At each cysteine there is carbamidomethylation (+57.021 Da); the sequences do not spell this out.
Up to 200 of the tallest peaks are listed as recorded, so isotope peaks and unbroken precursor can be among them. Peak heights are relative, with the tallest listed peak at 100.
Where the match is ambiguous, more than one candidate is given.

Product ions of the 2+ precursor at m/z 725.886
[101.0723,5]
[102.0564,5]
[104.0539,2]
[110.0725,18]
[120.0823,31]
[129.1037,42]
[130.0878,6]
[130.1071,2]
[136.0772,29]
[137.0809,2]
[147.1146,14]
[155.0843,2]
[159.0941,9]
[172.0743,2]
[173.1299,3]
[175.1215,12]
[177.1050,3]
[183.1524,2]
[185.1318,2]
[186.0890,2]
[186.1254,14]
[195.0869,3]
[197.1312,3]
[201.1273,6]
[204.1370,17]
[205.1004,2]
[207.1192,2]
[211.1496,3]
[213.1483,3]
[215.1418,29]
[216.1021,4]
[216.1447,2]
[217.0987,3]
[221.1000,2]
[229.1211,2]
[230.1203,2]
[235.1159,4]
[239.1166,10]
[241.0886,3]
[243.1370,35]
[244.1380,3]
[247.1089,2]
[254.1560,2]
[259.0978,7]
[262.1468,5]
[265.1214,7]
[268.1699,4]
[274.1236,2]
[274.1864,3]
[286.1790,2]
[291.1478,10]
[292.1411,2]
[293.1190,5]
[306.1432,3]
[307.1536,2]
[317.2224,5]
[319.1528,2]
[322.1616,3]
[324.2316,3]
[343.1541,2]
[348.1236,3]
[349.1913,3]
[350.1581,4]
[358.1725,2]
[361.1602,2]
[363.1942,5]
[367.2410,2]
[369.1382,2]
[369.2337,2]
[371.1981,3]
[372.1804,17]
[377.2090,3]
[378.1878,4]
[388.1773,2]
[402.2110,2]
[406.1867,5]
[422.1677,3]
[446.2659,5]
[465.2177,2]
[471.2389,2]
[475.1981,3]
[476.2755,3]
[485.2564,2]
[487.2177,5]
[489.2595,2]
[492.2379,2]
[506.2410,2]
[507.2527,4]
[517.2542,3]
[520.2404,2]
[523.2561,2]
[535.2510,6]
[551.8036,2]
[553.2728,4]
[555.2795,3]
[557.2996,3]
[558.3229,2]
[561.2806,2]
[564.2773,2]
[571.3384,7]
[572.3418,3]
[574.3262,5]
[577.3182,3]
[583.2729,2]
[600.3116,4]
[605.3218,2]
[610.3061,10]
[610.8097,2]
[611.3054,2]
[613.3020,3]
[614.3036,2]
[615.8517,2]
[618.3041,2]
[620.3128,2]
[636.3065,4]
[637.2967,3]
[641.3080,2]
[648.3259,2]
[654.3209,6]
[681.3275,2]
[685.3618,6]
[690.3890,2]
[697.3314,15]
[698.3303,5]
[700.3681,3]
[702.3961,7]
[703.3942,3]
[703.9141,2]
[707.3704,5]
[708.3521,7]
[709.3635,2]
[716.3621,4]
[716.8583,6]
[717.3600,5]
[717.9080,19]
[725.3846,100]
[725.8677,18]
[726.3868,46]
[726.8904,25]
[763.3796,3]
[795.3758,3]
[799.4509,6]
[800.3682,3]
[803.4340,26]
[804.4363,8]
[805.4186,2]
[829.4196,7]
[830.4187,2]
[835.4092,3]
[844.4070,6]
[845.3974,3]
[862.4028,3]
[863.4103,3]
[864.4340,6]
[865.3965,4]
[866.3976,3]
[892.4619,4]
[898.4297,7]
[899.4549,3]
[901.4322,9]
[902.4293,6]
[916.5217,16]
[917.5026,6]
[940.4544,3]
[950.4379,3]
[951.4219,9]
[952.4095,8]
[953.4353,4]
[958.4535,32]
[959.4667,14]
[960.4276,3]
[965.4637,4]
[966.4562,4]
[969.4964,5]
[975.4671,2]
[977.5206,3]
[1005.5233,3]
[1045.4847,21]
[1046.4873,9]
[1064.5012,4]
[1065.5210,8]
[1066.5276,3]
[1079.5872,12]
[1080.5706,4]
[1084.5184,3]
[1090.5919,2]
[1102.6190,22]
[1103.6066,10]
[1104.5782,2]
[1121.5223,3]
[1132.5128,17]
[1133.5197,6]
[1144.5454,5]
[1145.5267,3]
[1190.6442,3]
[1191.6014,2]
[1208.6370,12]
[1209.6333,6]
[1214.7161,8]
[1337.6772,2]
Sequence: LEEYLTQQEIGK (0.99)
Formula: C64H103N15O23 | Monoisotopic mass: 1449.7351 Da | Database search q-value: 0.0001 | From protein: Ankyrin repeat and LEM domain-containing protein 2 (ANKLE2, Q86XL3) | Measured neutral mass: 1449.757 Da
Assignments: y1-H2O at 129.10; b2 at 243.14; a2 at 215.14; Imm-Y at 136.08; y7 at 803.43; y2 at 204.14; b3 at 372.18; y8 at 916.52; y2-H2O at 186.13; y1 at 147.11; y9 at 1079.59; y10 at 1208.64; y7 isotope at 804.44; y1-NH3 at 130.09; y10 isotope at 1209.63; b4 at 535.25; y6-NH3 at 685.36; y5 at 574.33; Imm-E at 102.06; y4 at 446.27; Imm-Q at 101.07; y3 at 317.22; internal-TQQE at 487.22; a4 at 507.25; y5-NH3 at 557.30; b2 isotope at 244.14; internal-QEI at 371.20; Imm-Y isotope at 137.08; y11 at 1337.68; y10-NH3 at 1191.60; y1-H2O isotope at 130.11; a2 isotope at 216.14; b5 at 648.33

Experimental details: The material is from Homo sapiens. Conditions of this sample: strain: HK-2; material: cells. The digesting enzyme was trypsin. Setup: Q Exactive, HCD.